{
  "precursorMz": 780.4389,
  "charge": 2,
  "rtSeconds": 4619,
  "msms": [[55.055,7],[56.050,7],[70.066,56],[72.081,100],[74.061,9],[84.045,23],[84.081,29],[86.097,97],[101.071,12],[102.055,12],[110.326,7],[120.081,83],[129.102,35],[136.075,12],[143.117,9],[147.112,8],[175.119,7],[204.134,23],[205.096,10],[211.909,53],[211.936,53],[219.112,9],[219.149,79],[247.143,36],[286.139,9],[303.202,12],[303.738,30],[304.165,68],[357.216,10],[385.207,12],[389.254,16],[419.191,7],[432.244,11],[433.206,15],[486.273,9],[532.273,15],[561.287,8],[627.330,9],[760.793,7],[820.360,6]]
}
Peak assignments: y1 +K at 147.11 | y2 +G at 204.13 | y3 +V at 303.20 | y4 +E at 432.24 | y5 +E at 561.29 | b2 +VF at 247.14 | b3 +G at 304.17 | b5 +LD at 532.27 | y1-H2O at 129.10 | a2 at 219.15 | internal-FG at 205.10 | internal-GLD at 286.14 | internal-GLDV at 385.21 | internal-FGLD at 433.21 | immonium V at 72.08 | immonium E-H2O at 84.05 | immonium K-NH3 at 84.08 | immonium L/I at 86.10 | immonium E at 102.06 | immonium F at 120.08
Sequence: VFGLDVVGVIEEVGK 99%
Modifications: none
Elemental formula: C72H118N16O22
Theoretical neutral mass: 1558.8607 Da
Precursor mass error: +1.7 ppm
Intensity explained: 67%
Cleavages seen: 8 of 14
Precursor neutral mass: 1558.863 Da

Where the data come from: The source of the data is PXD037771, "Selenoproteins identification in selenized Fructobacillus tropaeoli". Organism of origin: Fructobacillus tropaeoli. The study examines how the lactic acid bacterium Fructobacillus tropaeoli CRL 2034 makes selenoproteins. Cells were grown with 0 or 5 ppm selenium, and their cell-free extracts were separated by size-exclusion chromatography with selenium detection by ICP-MS. The main selenium peak was then digested and analysed by shotgun proteomics. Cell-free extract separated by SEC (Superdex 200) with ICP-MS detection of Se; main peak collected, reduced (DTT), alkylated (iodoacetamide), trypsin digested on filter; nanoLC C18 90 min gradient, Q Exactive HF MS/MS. The sample: strain: CRL 2034; material: cell-free extract; medium: MRSf; time: 24 h growth; extract: size-exclusion chromatography selenium peak fraction, trypsin digest. Proteolysis: trypsin. Mass spectrometer Q Exactive HF, fragmentation HCD.